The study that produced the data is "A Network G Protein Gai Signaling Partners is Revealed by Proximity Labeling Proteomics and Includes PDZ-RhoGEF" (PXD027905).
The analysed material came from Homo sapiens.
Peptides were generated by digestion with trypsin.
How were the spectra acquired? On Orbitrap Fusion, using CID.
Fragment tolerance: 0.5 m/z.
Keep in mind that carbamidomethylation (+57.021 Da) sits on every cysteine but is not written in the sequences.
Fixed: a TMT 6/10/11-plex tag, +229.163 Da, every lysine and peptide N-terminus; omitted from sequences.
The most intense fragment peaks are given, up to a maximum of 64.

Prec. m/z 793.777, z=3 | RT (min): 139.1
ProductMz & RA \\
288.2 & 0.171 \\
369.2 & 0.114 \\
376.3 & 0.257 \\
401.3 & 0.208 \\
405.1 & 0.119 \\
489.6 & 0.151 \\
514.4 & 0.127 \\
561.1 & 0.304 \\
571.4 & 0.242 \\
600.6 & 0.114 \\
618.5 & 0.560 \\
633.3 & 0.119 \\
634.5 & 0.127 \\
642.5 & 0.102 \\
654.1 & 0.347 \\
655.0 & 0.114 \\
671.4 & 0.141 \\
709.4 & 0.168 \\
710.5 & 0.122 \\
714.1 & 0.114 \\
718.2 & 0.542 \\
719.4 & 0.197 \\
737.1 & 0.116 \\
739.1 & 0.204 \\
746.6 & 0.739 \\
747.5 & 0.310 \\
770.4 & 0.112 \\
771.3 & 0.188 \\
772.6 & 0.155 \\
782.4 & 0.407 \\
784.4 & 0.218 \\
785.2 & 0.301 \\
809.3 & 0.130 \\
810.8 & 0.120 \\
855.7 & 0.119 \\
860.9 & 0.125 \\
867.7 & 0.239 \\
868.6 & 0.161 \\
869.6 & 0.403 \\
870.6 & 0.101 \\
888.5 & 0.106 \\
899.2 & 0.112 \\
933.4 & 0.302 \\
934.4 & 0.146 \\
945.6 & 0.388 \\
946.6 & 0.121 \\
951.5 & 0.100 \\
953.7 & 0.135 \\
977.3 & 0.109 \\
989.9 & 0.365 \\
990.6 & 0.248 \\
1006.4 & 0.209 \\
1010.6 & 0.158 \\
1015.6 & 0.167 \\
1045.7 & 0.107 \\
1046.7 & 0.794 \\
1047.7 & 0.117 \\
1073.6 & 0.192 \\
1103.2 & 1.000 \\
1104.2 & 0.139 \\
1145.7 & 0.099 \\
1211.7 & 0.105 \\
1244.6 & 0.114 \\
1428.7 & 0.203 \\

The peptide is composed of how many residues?
20 residues long.

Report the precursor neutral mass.
2378.309 Da, the result of (m/z minus 1.00728) times 3.

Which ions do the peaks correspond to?
288.2 = y2 +IR, 401.3 = y3 +L, 514.4 = y4 +I, 642.5 = y5 +Q, 888.5 = y7 +VF, 945.6 = y8 +G, 1073.6 = y9 +Q, 369.2 = b4(2+), 561.1 = b9(2+), 618.5 = b10(2+) +D, 654.1 = b11(2+) +A, 718.2 = b12(2+) +Q, 746.6 = b13(2+) +G, 869.6 = b15(2+) +VF, 933.4 = b16(2+) +Q, 989.9 = b17(2+) +I, 1046.7 = b18(2+) +L, 1103.2 = b19(2+) +I, 946.6 = y8 13C

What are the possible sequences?
CPLHAAVAADAQGVFQILIR
Estimated confidence: high
Lower-ranked matches: nothing close

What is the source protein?
Neurogenic locus notch homolog protein 2 (NOTCH2, Q04721), residues 1912 to 1931.